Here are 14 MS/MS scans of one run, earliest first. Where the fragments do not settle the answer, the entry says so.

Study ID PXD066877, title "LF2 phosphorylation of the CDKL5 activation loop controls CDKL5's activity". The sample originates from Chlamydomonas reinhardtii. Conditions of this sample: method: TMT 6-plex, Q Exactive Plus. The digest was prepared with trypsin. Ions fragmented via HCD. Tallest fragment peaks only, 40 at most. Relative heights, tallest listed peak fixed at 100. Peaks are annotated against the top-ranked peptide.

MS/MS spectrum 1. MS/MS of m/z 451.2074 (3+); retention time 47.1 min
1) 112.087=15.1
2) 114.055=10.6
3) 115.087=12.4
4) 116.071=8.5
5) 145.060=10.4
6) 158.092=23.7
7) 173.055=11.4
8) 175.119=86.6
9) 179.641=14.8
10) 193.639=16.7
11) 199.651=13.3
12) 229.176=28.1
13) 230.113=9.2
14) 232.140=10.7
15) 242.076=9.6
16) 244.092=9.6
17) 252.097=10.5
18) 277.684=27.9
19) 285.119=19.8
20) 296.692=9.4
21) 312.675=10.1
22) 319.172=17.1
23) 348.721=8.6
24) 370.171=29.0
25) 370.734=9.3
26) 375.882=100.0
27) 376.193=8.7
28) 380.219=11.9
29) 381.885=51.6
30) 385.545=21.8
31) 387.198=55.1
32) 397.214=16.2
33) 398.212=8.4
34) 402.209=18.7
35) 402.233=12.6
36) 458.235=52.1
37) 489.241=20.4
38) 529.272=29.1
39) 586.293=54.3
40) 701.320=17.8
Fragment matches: [(175.12, "y1"), (232.14, "y2"), (319.17, "y3"), (193.64, "b1^2+"), (158.09, "y1-NH3"), (402.21, "y4-CH4SO"), (489.24, "y5-CH4SO"), (277.68, "b3-H3PO4^2+"), (112.09, "Imm-R-NH3")]
Top candidate: [+229.1629]-RVS[+79.9663]M[+15.9949]SM[+15.9949]SGR (90%); or [+229.1629]-RVSM[+15.9949]S[+79.9663]M[+15.9949]SGR (5%)
The fragments leave the site open.

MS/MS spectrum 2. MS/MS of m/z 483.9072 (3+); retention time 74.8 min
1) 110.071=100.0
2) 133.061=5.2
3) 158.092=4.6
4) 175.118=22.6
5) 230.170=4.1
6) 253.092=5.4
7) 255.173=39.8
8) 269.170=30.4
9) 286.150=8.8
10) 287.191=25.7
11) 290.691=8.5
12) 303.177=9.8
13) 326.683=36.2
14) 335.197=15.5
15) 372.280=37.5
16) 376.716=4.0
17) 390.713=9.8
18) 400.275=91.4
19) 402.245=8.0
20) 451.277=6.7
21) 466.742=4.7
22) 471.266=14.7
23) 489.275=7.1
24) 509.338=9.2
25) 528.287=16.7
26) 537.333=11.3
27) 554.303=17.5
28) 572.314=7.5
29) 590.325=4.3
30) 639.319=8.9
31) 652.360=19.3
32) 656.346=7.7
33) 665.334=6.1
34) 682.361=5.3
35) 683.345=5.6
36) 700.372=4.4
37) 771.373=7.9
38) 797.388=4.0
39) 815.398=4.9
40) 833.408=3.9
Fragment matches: [(175.12, "y1"), (303.18, "y2"), (402.25, "y3"), (287.19, "b1"), (400.28, "b2"), (537.33, "b3"), (269.17, "b3^2+"), (652.36, "b4"), (326.68, "b4^2+"), (390.71, "b5^2+"), (158.09, "y1-NH3"), (286.15, "y2-NH3"), (471.27, "y4-H3PO4"), (572.31, "y5-H3PO4"), (700.37, "y6-H3PO4"), (815.40, "y7-H3PO4"), (372.28, "a2"), (509.34, "a3"), (253.09, "int. HD"), (110.07, "Imm-H"), (230.17, "tag ion")]
Top candidate: [+229.1629]-GLHDQTS[+79.9663]VQR (60%); or [+229.1629]-GLHDQT[+79.9663]SVQR (40%)
The fragments leave the site open.

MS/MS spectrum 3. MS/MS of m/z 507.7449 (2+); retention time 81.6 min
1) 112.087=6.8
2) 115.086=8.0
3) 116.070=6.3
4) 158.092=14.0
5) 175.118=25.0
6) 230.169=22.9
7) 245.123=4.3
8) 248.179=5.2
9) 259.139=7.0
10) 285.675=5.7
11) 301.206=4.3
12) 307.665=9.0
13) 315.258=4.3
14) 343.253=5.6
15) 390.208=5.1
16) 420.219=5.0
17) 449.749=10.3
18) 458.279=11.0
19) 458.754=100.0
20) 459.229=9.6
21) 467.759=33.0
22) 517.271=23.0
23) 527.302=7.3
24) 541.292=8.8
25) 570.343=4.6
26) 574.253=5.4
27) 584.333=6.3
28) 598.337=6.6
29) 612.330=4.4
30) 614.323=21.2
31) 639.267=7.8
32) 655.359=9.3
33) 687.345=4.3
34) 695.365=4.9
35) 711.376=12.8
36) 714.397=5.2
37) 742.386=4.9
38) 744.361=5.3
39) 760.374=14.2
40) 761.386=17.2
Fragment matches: [(175.12, "y1"), (390.21, "y4"), (343.25, "b1"), (458.28, "b2"), (158.09, "y1-NH3"), (245.12, "y2-NH3"), (459.23, "y5-H3PO4"), (574.25, "y6-H3PO4"), (527.30, "b3-H3PO4"), (598.34, "b4-H3PO4"), (655.36, "b5-H3PO4"), (742.39, "b6-H3PO4"), (315.26, "a1"), (458.75, "p-H3PO4^2+"), (112.09, "Imm-R-NH3"), (230.17, "tag ion")]
Top candidate: [+229.1629]-LDS[+79.9663]AGSR (90%)

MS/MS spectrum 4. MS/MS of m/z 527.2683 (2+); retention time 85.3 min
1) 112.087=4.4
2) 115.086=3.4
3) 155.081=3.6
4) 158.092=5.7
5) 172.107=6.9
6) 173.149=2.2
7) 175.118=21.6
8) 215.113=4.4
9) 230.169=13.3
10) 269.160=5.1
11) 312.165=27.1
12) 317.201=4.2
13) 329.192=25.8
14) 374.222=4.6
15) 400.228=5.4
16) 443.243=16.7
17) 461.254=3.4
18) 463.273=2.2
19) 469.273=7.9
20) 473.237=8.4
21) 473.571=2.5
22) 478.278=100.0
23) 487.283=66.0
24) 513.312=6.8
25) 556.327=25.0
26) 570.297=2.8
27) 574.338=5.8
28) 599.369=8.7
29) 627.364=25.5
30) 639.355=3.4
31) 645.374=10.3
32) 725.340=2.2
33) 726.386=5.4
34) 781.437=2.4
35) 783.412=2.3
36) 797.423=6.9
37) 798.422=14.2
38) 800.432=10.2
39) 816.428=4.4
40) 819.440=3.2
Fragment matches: [(175.12, "y1"), (329.19, "y3"), (400.23, "y4"), (513.31, "y5"), (317.20, "b1"), (374.22, "b2"), (725.34, "b5"), (158.09, "y1-NH3"), (215.11, "y2-NH3"), (312.17, "y3-NH3"), (639.36, "y7-H3PO4"), (443.24, "b3-H3PO4"), (556.33, "b4-H3PO4"), (627.36, "b5-H3PO4"), (781.44, "b7-H3PO4"), (478.28, "p-H3PO4^2+"), (155.08, "int. PG"), (112.09, "Imm-R-NH3"), (230.17, "tag ion")]
Top candidate: [+229.1629]-SGS[+79.9663]LAPGR (99%)

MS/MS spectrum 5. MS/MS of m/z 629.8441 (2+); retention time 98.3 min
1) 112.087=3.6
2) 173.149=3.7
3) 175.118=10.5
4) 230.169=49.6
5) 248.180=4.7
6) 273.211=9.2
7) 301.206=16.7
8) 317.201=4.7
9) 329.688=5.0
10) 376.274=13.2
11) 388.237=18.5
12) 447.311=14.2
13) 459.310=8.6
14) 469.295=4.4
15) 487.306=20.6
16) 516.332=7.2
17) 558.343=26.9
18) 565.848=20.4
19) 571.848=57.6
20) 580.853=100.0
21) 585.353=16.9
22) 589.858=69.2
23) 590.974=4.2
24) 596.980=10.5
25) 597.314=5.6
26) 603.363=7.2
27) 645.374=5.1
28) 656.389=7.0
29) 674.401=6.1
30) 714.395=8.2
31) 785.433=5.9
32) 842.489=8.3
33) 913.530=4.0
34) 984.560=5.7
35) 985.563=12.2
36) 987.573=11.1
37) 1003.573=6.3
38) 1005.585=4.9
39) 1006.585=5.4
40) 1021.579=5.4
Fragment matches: [(376.27, "y1"), (447.31, "y2"), (301.21, "b1"), (388.24, "b2"), (487.31, "b3"), (558.34, "b4"), (645.37, "b5"), (516.33, "y3-H3PO4"), (603.36, "y4-H3PO4"), (674.40, "y5-H3PO4"), (469.30, "b3-H2O"), (714.40, "b6-H3PO4"), (785.43, "b7-H3PO4"), (273.21, "a1"), (459.31, "a3"), (580.85, "p-H3PO4^2+"), (230.17, "tag ion")]
Top candidate: [+229.1629]-ASVASS[+79.9663]AK[+229.1629] (98%)

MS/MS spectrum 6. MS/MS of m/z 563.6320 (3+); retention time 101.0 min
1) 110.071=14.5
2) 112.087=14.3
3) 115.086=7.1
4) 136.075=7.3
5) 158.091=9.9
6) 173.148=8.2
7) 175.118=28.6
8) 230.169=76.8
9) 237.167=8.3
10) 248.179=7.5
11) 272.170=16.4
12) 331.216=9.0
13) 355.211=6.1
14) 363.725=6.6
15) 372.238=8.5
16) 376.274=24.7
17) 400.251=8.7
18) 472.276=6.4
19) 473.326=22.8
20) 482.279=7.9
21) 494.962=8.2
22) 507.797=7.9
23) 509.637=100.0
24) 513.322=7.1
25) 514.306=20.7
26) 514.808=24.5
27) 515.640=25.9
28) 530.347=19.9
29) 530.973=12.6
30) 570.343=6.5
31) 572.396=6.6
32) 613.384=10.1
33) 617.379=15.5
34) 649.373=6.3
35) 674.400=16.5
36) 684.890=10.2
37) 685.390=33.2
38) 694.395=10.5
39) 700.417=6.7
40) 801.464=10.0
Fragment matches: [(376.27, "y1"), (473.33, "y2"), (237.17, "y2^2+"), (530.35, "y3"), (617.38, "y4"), (331.22, "b1"), (700.42, "y5-CH4SO"), (801.46, "y6-CH4SO"), (513.32, "b3-H3PO4"), (570.34, "b4-H3PO4"), (363.73, "b5-H3PO4^2+"), (530.97, "p-H3PO4^3+"), (112.09, "Imm-R-NH3"), (230.17, "tag ion")]
Top candidate: [+229.1629]-TLS[+79.9663]GRTM[+15.9949]SGPK[+229.1629] (95%)

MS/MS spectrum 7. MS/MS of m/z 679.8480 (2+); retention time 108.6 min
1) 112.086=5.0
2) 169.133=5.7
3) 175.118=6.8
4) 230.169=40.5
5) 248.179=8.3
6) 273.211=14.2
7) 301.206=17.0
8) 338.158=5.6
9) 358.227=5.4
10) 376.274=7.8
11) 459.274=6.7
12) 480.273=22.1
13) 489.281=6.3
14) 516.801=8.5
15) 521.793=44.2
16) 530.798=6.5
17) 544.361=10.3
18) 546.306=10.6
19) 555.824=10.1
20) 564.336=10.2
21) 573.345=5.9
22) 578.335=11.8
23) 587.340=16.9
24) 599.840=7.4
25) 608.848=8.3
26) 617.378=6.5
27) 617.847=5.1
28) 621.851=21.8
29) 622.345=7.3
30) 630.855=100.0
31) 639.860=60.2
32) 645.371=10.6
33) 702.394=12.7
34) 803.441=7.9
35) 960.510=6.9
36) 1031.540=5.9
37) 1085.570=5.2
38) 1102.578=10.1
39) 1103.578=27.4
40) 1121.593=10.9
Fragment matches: [(301.21, "b1"), (358.23, "b2"), (459.27, "b3"), (546.31, "b4"), (645.37, "b5"), (702.39, "b6"), (803.44, "b7"), (480.27, "b8^2+"), (960.51, "y10-H3PO4"), (521.79, "b9-H3PO4^2+"), (578.34, "b10-H3PO4^2+"), (273.21, "a1"), (617.38, "a5"), (630.86, "p-H3PO4^2+"), (112.09, "Imm-R-NH3"), (230.17, "tag ion")]
Top candidate: [+229.1629]-AGTSVGTRT[+79.9663]LS (95%)

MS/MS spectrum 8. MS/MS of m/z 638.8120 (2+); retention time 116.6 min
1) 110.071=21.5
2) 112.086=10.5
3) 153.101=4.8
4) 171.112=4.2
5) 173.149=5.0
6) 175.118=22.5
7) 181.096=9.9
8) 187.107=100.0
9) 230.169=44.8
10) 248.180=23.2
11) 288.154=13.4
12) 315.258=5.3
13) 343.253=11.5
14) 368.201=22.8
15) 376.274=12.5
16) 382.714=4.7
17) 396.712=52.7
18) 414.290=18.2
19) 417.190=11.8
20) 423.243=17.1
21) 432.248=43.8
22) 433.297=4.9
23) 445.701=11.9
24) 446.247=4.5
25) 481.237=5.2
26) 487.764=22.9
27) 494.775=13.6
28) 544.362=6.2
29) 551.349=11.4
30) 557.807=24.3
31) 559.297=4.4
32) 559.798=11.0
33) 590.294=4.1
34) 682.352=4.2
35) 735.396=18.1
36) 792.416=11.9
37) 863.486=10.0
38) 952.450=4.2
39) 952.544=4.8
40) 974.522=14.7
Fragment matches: [(187.11, "y2"), (288.15, "y3"), (343.25, "b1"), (414.29, "b2"), (551.35, "b3"), (417.19, "b5^2+"), (445.70, "b6^2+"), (735.40, "b5-H3PO4"), (368.20, "b5-H3PO4^2+"), (792.42, "b6-H3PO4"), (396.71, "b6-H3PO4^2+"), (446.25, "b7-H3PO4^2+"), (315.26, "a1"), (110.07, "Imm-H"), (230.17, "tag ion")]
Top candidate: [+229.1629]-IAHS[+79.9663]DGVTPA (99%)

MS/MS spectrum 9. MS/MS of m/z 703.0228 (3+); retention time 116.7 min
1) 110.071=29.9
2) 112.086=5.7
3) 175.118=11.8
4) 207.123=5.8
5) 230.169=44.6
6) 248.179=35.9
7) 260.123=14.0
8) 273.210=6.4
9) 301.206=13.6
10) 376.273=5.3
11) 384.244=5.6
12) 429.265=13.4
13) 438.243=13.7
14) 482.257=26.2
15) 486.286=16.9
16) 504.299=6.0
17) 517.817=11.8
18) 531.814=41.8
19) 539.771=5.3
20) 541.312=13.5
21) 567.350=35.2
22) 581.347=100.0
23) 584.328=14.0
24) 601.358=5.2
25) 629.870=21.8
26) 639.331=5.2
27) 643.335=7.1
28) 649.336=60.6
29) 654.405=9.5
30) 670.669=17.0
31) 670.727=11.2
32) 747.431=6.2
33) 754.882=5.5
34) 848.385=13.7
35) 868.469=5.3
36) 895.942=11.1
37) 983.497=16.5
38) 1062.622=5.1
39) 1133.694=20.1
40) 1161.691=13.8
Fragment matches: [(301.21, "b1"), (601.36, "b4"), (1062.62, "b9"), (531.81, "b9^2+"), (1161.69, "b10"), (581.35, "b10^2+"), (629.87, "b11^2+"), (260.12, "y3-H3PO4"), (848.39, "y8-H3PO4"), (584.33, "b4-NH3"), (438.24, "b7-NH3^2+"), (273.21, "a1"), (1133.69, "a10"), (110.07, "Imm-H"), (112.09, "Imm-R-NH3"), (230.17, "tag ion")]
Top candidate: [+229.1629]-AGSRPPPVAVPPHQEAS[+79.9663]T (90%)

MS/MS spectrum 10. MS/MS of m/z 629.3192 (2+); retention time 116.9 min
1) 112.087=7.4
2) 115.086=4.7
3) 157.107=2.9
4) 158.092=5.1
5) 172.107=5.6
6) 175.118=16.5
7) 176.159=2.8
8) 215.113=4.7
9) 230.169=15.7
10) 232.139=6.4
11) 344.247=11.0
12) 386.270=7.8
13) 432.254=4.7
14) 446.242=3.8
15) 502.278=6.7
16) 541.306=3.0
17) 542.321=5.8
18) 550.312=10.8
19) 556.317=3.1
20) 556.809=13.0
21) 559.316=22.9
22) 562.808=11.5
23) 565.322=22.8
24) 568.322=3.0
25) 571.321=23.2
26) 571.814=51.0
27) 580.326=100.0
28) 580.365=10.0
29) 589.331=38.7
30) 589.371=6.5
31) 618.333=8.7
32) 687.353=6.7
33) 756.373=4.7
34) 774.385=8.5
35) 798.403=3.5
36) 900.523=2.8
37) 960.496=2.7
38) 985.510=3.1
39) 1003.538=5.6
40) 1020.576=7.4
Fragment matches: [(175.12, "y1"), (232.14, "y2"), (432.25, "y4"), (618.33, "y5"), (386.27, "b1"), (157.11, "y1-H2O"), (158.09, "y1-NH3"), (215.11, "y2-NH3"), (687.35, "y6-H3PO4"), (774.39, "y7-H3PO4"), (542.32, "b3-H3PO4"), (580.33, "p-H3PO4^2+"), (112.09, "Imm-R-NH3"), (230.17, "tag ion")]
Top candidate: [+229.1629]-RSS[+79.9663]WSIGR (90%); or [+229.1629]-RS[+79.9663]SWSIGR (10%)
The fragments leave the site open.

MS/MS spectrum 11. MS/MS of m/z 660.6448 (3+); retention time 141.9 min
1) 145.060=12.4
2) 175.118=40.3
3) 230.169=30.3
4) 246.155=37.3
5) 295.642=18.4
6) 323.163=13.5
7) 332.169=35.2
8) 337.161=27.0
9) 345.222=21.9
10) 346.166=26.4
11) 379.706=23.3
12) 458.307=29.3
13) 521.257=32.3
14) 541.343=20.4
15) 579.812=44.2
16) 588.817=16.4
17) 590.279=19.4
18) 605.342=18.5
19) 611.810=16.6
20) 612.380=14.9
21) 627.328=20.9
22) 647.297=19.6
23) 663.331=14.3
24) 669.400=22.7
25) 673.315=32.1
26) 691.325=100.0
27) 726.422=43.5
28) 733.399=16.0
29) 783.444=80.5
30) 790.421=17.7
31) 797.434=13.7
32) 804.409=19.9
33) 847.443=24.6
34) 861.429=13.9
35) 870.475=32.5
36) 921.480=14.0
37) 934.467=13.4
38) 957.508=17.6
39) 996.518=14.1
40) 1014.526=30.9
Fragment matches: [(175.12, "y1"), (246.16, "y2"), (345.22, "y3"), (458.31, "y4"), (605.34, "y5"), (733.40, "y7"), (790.42, "y8"), (847.44, "y9"), (934.47, "y10"), (521.26, "b3"), (541.34, "y5-CH4SO"), (612.38, "y6-CH4SO"), (669.40, "y7-CH4SO"), (726.42, "y8-CH4SO"), (783.44, "y9-CH4SO"), (870.48, "y10-CH4SO"), (957.51, "y11-CH4SO"), (1014.53, "y12-CH4SO"), (590.28, "b4-H3PO4"), (691.33, "b5-H3PO4"), (804.41, "b6-H3PO4"), (861.43, "b7-H3PO4"), (230.17, "tag ion")]
Top candidate: [+229.1629]-SM[+15.9949]GS[+79.9663]TLGSSGGGAM[+15.9949]LVAR (80%); or [+229.1629]-SM[+15.9949]GST[+79.9663]LGSSGGGAM[+15.9949]LVAR (10%); or [+229.1629]-S[+79.9663]M[+15.9949]GSTLGSSGGGAM[+15.9949]LVAR (5%)
The fragments leave the site open.

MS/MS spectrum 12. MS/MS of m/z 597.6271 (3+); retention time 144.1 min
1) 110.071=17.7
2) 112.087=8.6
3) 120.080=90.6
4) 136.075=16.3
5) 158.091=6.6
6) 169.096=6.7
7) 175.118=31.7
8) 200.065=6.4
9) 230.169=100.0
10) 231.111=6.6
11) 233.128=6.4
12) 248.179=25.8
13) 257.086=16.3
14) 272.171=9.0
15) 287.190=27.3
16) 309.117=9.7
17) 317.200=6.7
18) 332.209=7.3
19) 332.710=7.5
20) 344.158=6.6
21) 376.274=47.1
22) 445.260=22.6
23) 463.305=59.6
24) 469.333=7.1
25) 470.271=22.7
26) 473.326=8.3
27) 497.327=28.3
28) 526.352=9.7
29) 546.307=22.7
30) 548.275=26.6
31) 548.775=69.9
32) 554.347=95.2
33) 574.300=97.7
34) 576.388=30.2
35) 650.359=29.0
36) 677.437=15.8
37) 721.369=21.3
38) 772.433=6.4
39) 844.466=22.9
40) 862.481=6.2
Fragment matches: [(175.12, "y1"), (272.17, "y2"), (470.27, "y4"), (317.20, "b1"), (445.26, "b3"), (574.30, "b4"), (721.37, "b5"), (158.09, "y1-NH3"), (650.36, "y6-H3PO4"), (844.47, "y8-H3PO4"), (546.31, "a4"), (112.09, "Imm-R-NH3"), (120.08, "Imm-F"), (230.17, "tag ion")]
Top candidate: [+229.1629]-SGAEFQPPPT[+79.9663]PTPR (98%)

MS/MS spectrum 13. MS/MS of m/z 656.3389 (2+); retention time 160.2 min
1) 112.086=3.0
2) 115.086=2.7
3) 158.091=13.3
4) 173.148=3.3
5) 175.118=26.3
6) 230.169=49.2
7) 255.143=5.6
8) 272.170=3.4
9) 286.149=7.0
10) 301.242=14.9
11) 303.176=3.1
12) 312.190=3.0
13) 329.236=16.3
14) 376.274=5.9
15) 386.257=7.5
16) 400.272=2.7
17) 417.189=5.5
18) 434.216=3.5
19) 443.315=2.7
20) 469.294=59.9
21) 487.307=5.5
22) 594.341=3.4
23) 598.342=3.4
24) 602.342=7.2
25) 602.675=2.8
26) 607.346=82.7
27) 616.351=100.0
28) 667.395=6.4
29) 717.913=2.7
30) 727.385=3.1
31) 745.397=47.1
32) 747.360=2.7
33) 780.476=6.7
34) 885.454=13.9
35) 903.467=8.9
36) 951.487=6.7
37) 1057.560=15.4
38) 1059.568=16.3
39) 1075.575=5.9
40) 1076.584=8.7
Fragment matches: [(175.12, "y1"), (303.18, "y3"), (434.22, "y4"), (745.40, "y7"), (329.24, "b1"), (386.26, "b2"), (158.09, "y1-NH3"), (286.15, "y3-NH3"), (417.19, "y4-NH3"), (727.39, "y7-H2O"), (885.45, "y9-H3PO4"), (469.29, "b3-H3PO4"), (667.40, "b5-H3PO4"), (747.36, "b5-H2O"), (780.48, "b6-H3PO4"), (301.24, "a1"), (607.35, "p-H3PO4^2+"), (312.19, "int. PTL"), (112.09, "Imm-R-NH3"), (230.17, "tag ion")]
Top candidate: [+229.1629]-VGT[+79.9663]PTLMGAR (99%)

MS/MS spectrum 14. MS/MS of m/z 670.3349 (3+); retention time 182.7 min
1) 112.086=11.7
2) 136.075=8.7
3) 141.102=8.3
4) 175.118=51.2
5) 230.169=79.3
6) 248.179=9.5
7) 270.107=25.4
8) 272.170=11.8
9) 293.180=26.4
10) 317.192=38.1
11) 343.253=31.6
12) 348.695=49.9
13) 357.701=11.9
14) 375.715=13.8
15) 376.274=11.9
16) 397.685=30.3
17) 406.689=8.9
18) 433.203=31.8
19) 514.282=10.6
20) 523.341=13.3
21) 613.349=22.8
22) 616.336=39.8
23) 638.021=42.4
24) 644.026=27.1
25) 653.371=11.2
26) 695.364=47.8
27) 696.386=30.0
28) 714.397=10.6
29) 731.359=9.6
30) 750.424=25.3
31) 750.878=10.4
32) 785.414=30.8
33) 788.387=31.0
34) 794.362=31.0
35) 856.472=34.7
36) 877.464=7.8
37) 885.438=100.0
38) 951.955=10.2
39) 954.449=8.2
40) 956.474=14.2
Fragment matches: [(175.12, "y1"), (317.19, "y3"), (616.34, "y6"), (731.36, "y7"), (788.39, "y8"), (885.44, "y9"), (956.47, "y10"), (954.45, "b8"), (514.28, "b4-H3PO4"), (613.35, "b5-H3PO4"), (714.40, "b6-H3PO4"), (794.36, "b6-H2O"), (856.47, "b8-H3PO4"), (270.11, "int. PGD"), (112.09, "Imm-R-NH3"), (230.17, "tag ion")]
Top candidate: [+229.1629]-SAGS[+79.9663]VTAAVAPGDLADAAR (85%); or [+229.1629]-S[+79.9663]AGSVTAAVAPGDLADAAR (15%)
The fragments leave the site open.